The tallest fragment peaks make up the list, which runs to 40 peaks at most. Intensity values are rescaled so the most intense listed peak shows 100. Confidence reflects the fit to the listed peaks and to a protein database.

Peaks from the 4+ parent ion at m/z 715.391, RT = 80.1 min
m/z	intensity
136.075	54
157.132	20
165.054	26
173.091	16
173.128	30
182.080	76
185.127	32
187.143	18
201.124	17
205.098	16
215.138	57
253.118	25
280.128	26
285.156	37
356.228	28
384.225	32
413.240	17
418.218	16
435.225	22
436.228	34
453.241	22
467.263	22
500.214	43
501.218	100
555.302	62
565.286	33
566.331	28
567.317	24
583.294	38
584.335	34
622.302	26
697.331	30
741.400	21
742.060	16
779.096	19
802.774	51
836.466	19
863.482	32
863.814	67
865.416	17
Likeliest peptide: ALEVIKPAHILQEKEEQHQLAVTAY, probability 0.90
Modifications: none; Molecular formula: C129H208N34O39; Matched intensity: 26%; Backbone bonds with an ion: 7 of 24; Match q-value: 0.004; Observed mass: 2857.535 Da; Stretches of unproven order: A1-L2, E3-V4, I5-Q19, V22-T23
Fragment ions:
136.075 imm(Y)
157.132 a_2+
182.080 y_1+
185.127 b_2+
253.118 y_2+
413.240 b_4+
435.225 y_4-H2O+
741.400 b_19+++
779.096 b_20+++
802.774 b_21+++

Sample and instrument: Organism(s): Homo sapiens. The sample was digested using trypsin. MS used: Orbitrap Eclipse.